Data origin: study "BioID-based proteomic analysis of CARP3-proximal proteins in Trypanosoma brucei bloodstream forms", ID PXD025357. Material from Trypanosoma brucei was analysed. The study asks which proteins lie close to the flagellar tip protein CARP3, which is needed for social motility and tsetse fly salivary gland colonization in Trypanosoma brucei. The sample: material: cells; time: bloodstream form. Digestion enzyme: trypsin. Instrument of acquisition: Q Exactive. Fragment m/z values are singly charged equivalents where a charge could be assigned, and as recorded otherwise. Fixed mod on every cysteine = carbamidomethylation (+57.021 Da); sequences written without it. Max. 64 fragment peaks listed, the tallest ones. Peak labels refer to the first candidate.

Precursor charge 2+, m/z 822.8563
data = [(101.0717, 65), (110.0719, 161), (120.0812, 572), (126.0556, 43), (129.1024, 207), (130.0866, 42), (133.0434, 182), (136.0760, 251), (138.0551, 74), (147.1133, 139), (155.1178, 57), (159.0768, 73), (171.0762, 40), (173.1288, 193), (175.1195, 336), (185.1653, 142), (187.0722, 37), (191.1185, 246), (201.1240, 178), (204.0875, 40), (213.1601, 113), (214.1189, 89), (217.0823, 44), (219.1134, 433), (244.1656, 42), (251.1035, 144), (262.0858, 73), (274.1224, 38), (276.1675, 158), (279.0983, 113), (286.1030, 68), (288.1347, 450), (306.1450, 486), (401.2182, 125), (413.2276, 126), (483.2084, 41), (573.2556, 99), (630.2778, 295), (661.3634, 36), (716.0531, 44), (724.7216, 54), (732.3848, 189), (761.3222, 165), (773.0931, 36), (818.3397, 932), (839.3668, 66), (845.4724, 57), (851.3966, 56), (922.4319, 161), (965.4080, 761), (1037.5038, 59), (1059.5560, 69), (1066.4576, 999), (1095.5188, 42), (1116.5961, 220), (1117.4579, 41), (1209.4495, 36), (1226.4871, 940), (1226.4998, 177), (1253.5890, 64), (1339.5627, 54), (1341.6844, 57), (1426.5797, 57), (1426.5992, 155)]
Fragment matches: y1 +R (175.1195), y2 +T (276.1675), y3 +H (413.2276), y4 +C (573.2556), y5 +G (630.2778), y6 +M (761.3222), y7 +G (818.3397), y8 +F (965.4080), y8++ (483.2084), y9 +T (1066.4576), y10 +C (1226.4871), y11 +L (1339.5627), y12 +S (1426.5992), b2 +FA (219.1134), b3 +S (306.1450), y10-NH3 (1209.4495), b3-H2O (288.1347), b4-H2O (401.2182), a2 (191.1185), int(AS) (159.0768), int(SL-CO) (173.1288), int(SL) (201.1240), int(CT) (262.0858), int(LC) (274.1224), H immonium (110.0719), F immonium (120.0812), C(cam) immonium (133.0434)
Peptide: FASLCTFGMGCHTR (0.99)
Modifications: only the fixed ones
Chemical formula: C69H105N21O20S3
Theoretical neutral mass: 1643.7007 Da
Error: -1.6 ppm
Bond coverage: 12 of 13
Protein's organism: Trypanosoma brucei
Precursor neutral mass: 1643.698 Da